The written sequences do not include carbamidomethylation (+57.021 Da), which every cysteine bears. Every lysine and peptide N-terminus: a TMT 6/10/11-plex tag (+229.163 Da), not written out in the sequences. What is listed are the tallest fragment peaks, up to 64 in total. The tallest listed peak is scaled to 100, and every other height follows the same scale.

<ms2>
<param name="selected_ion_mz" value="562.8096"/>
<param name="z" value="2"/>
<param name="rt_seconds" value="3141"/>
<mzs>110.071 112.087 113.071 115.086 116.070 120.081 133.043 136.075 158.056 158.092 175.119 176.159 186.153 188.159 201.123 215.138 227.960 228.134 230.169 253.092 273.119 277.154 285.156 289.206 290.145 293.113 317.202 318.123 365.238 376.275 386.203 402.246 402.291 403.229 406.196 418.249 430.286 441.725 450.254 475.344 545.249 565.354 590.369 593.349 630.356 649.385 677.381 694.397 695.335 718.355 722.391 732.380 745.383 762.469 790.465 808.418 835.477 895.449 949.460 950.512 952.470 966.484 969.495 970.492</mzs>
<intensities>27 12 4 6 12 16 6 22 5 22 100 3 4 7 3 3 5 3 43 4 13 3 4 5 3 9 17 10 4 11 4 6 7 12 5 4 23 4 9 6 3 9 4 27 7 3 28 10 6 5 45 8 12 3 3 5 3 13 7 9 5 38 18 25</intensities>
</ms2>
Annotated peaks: 175.12 -> y1+; 722.39 -> b4+; 230.17 -> intact tag; 593.35 -> b3+; 430.29 -> b2+; 158.09 -> y1-NH3+; 136.08 -> immonium Y; 317.20 -> b1+; 273.12 -> y2-NH3+; 403.23 -> y3+; 112.09 -> immonium R-NH3; 694.40 -> a4+; 293.11 -> int. YE; 565.35 -> a3+; 402.29 -> a2+; 695.34 -> y5+; 289.21 -> a1+; 406.20 -> int. LYE; 808.42 -> y6+; 386.20 -> y3-NH3+; 290.15 -> y2+; 277.15 -> int. LY; 835.48 -> b5+
Putative IDs:
1) SLYEIDR | 98%
Molecular formula: C47[13C]4H82N11[15N]O16; Calculated mass: 1123.6076 Da; Mass error: -2.6 ppm; Explained intensity: 53%; Bonds covered: 6 of 6; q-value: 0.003; Protein match: Karst, isoform E (kst, A8JNJ6); Position in protein: 2837-2843; Taxon: Drosophila melanogaster

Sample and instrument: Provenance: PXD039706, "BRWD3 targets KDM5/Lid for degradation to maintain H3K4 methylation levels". The sample was sourced from Drosophila melanogaster. The study asks how the Cul4-DDB1 substrate receptor BRWD3 controls H3K4 methylation in Drosophila. Anti-HA immunoprecipitates from embryos expressing BRWD3-HA and from Oregon-R control embryos (three biological replicates each) were TMT-labelled, pooled and analysed together to find BRWD3 interactors. Experimental condition: material: embryos; time: 18-24 h after egg laying; extract: anti-HA immunoprecipitation; mixed conditions: BRWD3-HA IP and Oregon-R control IP, 3 replicates each. Digested with trypsin. Which instrument and fragmentation? Orbitrap Fusion and HCD.